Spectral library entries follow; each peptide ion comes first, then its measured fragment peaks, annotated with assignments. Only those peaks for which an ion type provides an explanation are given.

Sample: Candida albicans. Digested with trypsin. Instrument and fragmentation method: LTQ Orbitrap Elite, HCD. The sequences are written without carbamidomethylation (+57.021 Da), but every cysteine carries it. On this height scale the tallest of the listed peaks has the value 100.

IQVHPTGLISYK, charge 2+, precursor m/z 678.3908
110.072 , 90 (immonium H)
129.103 , 48 (y1-H2O)
130.087 , 28 (y1-NH3)
136.076 , 56 (immonium Y)
147.113 , 55 (y1)
173.129 , 19 (internal-IS-CO)
201.124 , 25 (internal-IS)
209.141 , 19 (internal-VH-CO)
237.136 , 23 (internal-VH)
242.151 , 100 (b2)
310.178 , 26 (y2)
341.220 , 29 (b3)
369.216 , 18 (internal-PTGL)
397.210 , 34 (y3)
450.286 , 23 (a4)
478.281 , 32 (b4)
508.284 , 19 (y9²⁺)
846.487 , 16 (b8)
878.502 , 97 (y8)
1015.562 , 20 (y9)
1114.629 , 14 (y10)
Conf.: 0.99